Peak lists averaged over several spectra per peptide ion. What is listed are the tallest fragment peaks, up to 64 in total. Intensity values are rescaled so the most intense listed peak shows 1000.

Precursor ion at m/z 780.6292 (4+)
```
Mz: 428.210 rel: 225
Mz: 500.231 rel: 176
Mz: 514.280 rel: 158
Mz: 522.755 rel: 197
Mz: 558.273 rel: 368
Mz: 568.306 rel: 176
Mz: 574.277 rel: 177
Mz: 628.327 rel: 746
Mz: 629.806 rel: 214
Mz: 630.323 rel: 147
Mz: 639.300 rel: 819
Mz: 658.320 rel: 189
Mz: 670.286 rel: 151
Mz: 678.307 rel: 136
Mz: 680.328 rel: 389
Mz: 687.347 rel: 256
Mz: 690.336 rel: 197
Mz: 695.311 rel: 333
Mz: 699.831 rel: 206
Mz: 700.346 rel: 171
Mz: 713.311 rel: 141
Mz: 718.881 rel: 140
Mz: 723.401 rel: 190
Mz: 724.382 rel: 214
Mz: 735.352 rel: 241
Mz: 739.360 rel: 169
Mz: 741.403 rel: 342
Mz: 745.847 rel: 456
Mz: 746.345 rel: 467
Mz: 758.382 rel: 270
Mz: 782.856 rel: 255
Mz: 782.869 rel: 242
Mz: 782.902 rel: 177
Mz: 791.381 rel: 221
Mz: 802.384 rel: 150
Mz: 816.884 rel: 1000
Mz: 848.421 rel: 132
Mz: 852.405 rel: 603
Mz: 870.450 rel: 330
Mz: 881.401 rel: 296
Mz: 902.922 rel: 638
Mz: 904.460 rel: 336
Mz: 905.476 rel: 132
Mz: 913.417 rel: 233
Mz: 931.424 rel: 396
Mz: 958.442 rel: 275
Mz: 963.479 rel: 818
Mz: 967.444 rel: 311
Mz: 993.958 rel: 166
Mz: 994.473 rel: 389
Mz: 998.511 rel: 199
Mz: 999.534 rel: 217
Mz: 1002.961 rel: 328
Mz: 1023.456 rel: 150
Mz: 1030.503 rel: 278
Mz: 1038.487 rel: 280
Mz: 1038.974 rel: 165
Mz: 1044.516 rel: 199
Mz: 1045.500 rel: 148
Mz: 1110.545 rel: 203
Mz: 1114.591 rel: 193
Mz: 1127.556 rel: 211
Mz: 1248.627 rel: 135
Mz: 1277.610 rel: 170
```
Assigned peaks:
y(9)	963.479
y(12)++	629.806
y(13)++	680.328
y(14)++	745.847
y(16)++	816.884
y(17)++	852.405
y(18)++	902.922
y(19)++	967.444
y(20)++	1002.961
y(21)++	1038.487
b(6)	574.277
b(8)	802.384
b(9)	931.424
b(10)	1044.516
y(8)-H2O	848.421
y(19)-H2O++	958.442
y(20)-H2O++	993.958
b(5)-H2O	428.210
b(9)-H2O	913.417
y(14)++ iso1	746.345
y(20)-H2O++ iso1	994.473
y(21)++ iso1	1038.974
Peptide matches: {"GVTTSQLDELAAETAAAMTASHPDYASLAAR": "99%"}
Chemical formula: C131H211N37O49S
Theoretical neutral mass: 3118.4877 Da
Explained intensity: 44%
Bonds covered: 13 of 30

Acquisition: Material from Zea mays was analysed. Fragmentation method: CID.